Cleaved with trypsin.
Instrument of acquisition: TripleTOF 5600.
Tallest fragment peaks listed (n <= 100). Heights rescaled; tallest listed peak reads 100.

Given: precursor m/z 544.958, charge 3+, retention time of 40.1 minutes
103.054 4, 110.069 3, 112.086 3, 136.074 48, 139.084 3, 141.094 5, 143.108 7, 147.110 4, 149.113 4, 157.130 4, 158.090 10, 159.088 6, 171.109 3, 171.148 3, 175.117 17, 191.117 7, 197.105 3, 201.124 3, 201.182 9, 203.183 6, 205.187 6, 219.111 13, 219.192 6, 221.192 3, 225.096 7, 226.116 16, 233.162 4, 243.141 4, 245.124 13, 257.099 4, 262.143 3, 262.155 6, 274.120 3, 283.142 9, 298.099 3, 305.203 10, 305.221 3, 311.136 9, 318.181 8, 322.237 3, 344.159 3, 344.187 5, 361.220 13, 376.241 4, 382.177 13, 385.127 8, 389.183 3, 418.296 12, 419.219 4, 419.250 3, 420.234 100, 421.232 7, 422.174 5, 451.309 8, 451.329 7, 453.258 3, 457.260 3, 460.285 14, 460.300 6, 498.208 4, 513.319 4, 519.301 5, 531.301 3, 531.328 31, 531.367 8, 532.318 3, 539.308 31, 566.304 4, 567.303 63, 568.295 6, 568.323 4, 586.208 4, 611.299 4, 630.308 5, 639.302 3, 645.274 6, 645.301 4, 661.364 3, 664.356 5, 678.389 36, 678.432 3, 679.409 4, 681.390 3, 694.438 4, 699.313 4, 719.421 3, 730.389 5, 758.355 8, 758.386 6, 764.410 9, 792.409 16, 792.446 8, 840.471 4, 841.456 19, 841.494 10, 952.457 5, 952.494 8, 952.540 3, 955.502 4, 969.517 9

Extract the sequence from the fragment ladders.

The precursor m/z of 544.958 at charge 3+ translates to a neutral mass of 1631.852 Da.

y series | from C-terminus | start H2O + H+ (19.018):
y1 175.117: +156.099 = R
y2 262.155: +87.038 = S
y3 361.220: +99.065 = V
y4 460.285: +99.065 = V
y5 531.328: +71.043 = A
y6 678.389: +147.061 = F
y7 841.456: +163.067 = Y
y8 969.517: +128.061 = Q
Final y -> MH+: 663.34 = a gap that this step does not resolve

b ions in order from the N-terminus, measured from a proton (1.007):
b1 420.234: +419.227 = D with the terminal +304.21
b2 567.303: +147.069 = F
b3 664.356: +97.053 = P
b4 792.409: +128.053 = Q

Answer: the peptide is (itraq8)-DFPQYFAVVSR, with calculated mass 1631.861 Da.

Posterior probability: 99%
Annotation: 112.086 -> immonium R-NH3, 136.074 -> immonium Y, 158.090 -> y1-NH3, 175.117 -> y1, 191.117 -> internal FA-CO, 219.111 -> internal FA, 226.116 -> internal PQ, 245.124 -> y2-NH3, 262.155 -> y2, 283.142 -> internal YF-CO, 311.136 -> internal YF, 318.181 -> internal FAV, 344.187 -> y3-NH3, 361.220 -> y3, 382.177 -> internal YFA, 389.183 -> internal PQY, 420.234 -> b1, 421.232 -> y7²⁺, 460.285 -> y4, 513.319 -> y5-H2O, 531.328 -> y5, 539.308 -> a2, 567.303 -> b2, 661.364 -> y6-NH3, 664.356 -> b3, 678.389 -> y6, 792.409 -> b4, 841.456 -> y7, 952.494 -> y8-NH3, 955.502 -> b5, 969.517 -> y8